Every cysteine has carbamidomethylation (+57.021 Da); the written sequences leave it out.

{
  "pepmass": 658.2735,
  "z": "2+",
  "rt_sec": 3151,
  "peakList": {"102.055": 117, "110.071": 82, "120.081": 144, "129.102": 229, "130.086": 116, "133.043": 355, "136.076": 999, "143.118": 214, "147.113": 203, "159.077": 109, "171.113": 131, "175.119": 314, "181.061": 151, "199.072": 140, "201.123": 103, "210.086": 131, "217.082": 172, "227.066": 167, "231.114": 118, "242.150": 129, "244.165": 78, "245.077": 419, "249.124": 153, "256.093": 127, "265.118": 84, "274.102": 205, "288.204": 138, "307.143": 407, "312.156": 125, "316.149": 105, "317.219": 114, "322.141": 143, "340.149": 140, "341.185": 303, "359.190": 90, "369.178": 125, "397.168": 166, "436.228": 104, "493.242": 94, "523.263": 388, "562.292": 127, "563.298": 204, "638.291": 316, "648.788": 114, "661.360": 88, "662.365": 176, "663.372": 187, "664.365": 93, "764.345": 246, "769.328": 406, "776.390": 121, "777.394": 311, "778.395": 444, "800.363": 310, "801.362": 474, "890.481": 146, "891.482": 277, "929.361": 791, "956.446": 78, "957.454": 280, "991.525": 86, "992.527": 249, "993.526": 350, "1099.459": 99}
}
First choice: ESGICMDSGGFR
Probability: 99%
Chemical formula: C52H82N16O20S2
Theoretical neutral mass: 1314.5333 Da
Explained intensity: 28%
Bonds covered: 8 of 11
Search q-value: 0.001
Residues whose order the peaks leave open: E1-S2, G9-F11
Fragment matches:
* 102.055 = a1
* 120.081 = imm F
* 133.043 = imm C(cam)
* 175.119 = y1
* 199.072 = b2-H2O
* 217.082 = b2
* 256.093 = b3-H2O
* 274.102 = b3
* 369.178 = b4-H2O
* 436.228 = y4
* 523.263 = y5
* 638.291 = y6
* 769.328 = y7
* 929.361 = y8
* 1099.459 = y10

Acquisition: Species in the dataset: Homo sapiens and Mus musculus. Recorded for this sample: material: pancreatic islets. Digestion protease: trypsin. Instrument: Q Exactive; fragmentation: HCD.